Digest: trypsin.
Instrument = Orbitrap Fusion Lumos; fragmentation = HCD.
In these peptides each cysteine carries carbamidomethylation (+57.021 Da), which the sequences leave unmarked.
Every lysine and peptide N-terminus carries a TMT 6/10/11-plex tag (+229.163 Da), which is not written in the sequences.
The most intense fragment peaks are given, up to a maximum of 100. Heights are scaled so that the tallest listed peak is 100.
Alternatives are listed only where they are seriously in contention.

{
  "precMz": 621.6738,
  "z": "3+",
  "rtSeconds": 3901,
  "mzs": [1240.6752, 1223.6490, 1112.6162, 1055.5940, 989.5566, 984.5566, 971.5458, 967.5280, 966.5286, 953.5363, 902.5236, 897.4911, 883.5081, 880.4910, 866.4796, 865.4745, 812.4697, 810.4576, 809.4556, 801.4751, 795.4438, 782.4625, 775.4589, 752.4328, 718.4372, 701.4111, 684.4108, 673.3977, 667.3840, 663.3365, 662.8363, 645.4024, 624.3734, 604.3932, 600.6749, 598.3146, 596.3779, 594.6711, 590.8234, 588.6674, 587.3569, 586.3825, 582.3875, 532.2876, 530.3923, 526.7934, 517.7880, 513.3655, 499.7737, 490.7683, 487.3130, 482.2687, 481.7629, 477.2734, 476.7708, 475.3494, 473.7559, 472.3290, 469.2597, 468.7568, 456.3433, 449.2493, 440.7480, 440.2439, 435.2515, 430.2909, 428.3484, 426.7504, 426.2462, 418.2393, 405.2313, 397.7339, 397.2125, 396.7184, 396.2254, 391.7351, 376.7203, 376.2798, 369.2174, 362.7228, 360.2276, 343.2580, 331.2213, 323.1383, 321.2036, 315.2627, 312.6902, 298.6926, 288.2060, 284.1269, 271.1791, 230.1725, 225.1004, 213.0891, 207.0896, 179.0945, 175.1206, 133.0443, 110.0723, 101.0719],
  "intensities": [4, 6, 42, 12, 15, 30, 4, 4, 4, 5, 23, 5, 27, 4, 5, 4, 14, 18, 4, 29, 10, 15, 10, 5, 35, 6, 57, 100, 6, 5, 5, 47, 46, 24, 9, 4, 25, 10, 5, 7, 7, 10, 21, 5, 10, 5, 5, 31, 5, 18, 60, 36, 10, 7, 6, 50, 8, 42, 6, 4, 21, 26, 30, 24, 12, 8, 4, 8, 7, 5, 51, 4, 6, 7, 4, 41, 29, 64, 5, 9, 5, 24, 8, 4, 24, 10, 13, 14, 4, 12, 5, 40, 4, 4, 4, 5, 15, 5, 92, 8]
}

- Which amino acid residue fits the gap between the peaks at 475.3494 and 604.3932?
  They sit 129.0438 apart, and that matches glutamate (E) (residue mass 129.0426).

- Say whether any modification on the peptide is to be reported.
  Yes, the peptide bears oxidation on M8.

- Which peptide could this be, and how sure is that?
  1) LIGCHSTM(ox)NEVK, almost certain, 99%

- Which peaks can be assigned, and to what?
  immonium H: 110.0723
immonium C(cam): 133.0443
intact tag: 230.1725
a1: 315.2627
b1: 343.2580
y1: 376.2798
a2: 428.3484
b6-H2O++: 440.2439
b6++: 449.2493
b2: 456.3433
y2: 475.3494
b7-H2O++: 490.7683
b7++: 499.7737
b3: 513.3655
y3-H2O: 586.3825
y3: 604.3932
a4: 645.4024
b4: 673.3977
y4-NH3: 701.4111
y4: 718.4372
a5: 782.4625
y5-CH4SO: 801.4751
b5: 810.4576
y5: 865.4745
b6: 897.4911
y6-CH4SO: 902.5236
y6: 966.5286
y6 isotope: 967.5280
y7-CH4SO: 989.5566

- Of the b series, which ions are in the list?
  b1, b2, b3, b4, b5, b6 and b7.

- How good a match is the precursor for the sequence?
  m/z (calc) = 621.6671; error = +10.7 ppm.

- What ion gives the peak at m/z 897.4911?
  The peak at m/z 897.4911 is b6: the first 6 residues (LIGCHS), charge 1+.